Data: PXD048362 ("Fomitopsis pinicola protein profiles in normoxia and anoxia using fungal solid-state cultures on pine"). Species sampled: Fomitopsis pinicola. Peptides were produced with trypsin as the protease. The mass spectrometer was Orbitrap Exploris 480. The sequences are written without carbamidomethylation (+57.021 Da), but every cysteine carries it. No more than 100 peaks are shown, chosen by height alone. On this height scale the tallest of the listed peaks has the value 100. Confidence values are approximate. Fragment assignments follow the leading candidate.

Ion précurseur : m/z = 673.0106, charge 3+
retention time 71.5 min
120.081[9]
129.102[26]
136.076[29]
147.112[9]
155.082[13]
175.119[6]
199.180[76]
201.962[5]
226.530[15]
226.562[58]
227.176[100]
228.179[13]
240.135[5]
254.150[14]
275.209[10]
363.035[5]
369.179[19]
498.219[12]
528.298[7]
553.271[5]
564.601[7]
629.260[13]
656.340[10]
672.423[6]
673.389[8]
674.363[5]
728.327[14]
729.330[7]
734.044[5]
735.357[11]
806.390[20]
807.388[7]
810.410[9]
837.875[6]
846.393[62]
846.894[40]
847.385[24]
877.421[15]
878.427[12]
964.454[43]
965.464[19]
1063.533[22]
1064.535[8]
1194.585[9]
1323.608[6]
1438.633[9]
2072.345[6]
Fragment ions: y1+ (147.112), y2+ (275.209), y6+ (735.357), y7+ (806.390), y8+ (877.421), y9+ (964.454), y10+ (1063.533), y11+ (1194.585), y12+ (1323.608), y13+ (1438.633), y16++ (846.393), y16+++ (564.601), b2+ (227.176), y1-H2O+ (129.102), y16-NH3++ (837.875), a2+ (199.180), internal-PG (155.082), internal-VPG (254.150), internal-PGVD (369.179), internal-PGVDE (498.219), internal-PGVDEM (629.260), b2+ M+1 (228.179), y7+ M+1 (807.388), y16++ M+1 (846.894), y8+ M+1 (878.427), y9+ M+1 (965.464), y10+ M+1 (1064.535)
Interpretation: ILVPGVDEMVSAASDEEKK
ID confidence: 0.99
Modifications: none
Monoisotopic mass: 2016.0085 Da
Precursor mass error: +0.7 ppm
Explained intensity: 71%
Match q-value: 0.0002
Neutral mass: 2016.010 Da